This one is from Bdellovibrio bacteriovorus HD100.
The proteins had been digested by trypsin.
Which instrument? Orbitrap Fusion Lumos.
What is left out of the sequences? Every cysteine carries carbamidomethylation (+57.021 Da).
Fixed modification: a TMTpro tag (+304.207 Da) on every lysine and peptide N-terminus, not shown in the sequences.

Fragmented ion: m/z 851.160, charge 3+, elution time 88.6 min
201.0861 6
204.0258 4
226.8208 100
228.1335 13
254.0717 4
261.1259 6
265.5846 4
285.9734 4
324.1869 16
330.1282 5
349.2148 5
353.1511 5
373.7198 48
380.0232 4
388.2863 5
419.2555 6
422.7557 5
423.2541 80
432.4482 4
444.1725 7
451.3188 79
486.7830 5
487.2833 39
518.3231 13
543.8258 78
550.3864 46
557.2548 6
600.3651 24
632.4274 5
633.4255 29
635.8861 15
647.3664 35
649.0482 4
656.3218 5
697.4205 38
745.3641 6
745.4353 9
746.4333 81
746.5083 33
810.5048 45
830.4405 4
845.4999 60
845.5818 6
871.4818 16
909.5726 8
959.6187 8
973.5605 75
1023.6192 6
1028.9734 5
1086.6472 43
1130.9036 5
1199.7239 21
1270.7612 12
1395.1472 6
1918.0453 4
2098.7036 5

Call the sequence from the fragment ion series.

The precursor at m/z 851.160 with charge 3+ has a neutral mass of 2550.458 Da.

y ladder, read from the C-terminal end, beginning with water plus a proton (19.018):
y1 451.3188: +432.3010 = K(+304.21)
y2 550.3864: +99.0676 = V
y3 697.4205: +147.0341 = M(+15.99)
y4 810.5048: +113.0843 = L/I
y5 909.5726: +99.0678 = V
y6 1023.6192: +114.0466 = N
MH+ exceeds the last y ion by 1527.85, corresponding to a gap of unknown composition

b series read N-terminus first; origin at a proton (1.007):
b1 419.2555: +418.2482 = N with the terminal +304.21
b2 518.3231: +99.0676 = V
b3 647.3664: +129.0433 = E
b4 746.4333: +99.0669 = V
b5 845.4999: +99.0666 = V
b6 973.5605: +128.0606 = Q
b7 1086.6472: +113.0867 = L/I
b8 1199.7239: +113.0767 = L/I
b9 1270.7612: +71.0373 = A

Across the two ladders, b 1270.7612 to the complement of y 1023.6192: 258.09 = possibly E + E

Sequence with mass gaps: NVEVVQLLA<258.09>NVLM(ox)VK. Leu and Ile weigh the same, so both are written L.

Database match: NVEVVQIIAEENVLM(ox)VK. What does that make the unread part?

EE accounts for the 258.09 gap (calc. 258.085).
Total: 2550.459 Da calculated, 2550.458 Da from the precursor.

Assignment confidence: 99%
Ions assigned:
y1: 451.3188
y2: 550.3864
y3: 697.4205
y3^2: 349.2148
y4: 810.5048
y5: 909.5726
y6: 1023.6192
b1: 419.2555
b2: 518.3231
b3: 647.3664
b4: 746.4333
b5: 845.4999
b6: 973.5605
b7: 1086.6472
b8: 1199.7239
b9: 1270.7612
y3-CH4SO: 633.4255
y4-CH4SO: 746.5083
y6-CH4SO: 959.6187
internal AE: 201.0861
internal VQ: 228.1335
internal LM(ox): 261.1259
internal AEE: 330.1282
internal AEEN: 444.1725